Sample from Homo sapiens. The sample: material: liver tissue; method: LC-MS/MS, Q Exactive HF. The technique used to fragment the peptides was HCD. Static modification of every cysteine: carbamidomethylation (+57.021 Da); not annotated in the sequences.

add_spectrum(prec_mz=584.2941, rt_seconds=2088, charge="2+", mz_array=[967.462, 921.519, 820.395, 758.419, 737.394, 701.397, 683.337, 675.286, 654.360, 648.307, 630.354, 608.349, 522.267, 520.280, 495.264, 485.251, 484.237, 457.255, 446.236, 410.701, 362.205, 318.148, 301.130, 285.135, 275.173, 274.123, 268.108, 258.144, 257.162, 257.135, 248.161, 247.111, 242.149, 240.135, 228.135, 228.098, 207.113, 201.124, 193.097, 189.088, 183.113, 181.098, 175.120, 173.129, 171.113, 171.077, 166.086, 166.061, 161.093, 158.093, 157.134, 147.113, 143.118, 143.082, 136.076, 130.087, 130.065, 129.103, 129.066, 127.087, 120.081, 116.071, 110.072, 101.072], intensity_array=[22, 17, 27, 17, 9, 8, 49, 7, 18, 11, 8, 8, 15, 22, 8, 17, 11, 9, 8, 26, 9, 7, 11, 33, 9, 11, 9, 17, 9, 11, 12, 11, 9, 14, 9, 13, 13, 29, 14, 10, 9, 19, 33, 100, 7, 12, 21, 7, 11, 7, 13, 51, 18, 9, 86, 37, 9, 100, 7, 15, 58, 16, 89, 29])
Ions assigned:
147.113,y1 +K
275.173,y2 +Q
362.205,y3 +S
520.280,y5 +GT
683.337,y6 +Y
820.395,y7 +H
410.701,y7++
967.462,y8 +F
484.237,y8++
201.124,b2 +SI
485.251,b4 +FH
648.307,b5 +Y
129.103,y1-H2O
130.087,y1-NH3
257.162,y2-H2O
258.144,y2-NH3
183.113,b2-H2O
173.129,a2
457.255,a4
161.093,internal-TS-CO
171.077,internal-TS-H2O
189.088,internal-TS
285.135,internal-FH
301.130,internal-HY
101.072,imm(Q)
110.072,imm(H)
120.081,imm(F)
136.076,imm(Y)
Matches:
1. SIFHYGTSQK 99%
Monoisotopic mass: 1166.5720 Da
Share of listed intensity explained: 67%
Backbone bonds with an ion: 7 of 9
Protein: S-adenosylmethionine synthase isoform type-2 (MAT2A, P31153)
Protein positions: 331-340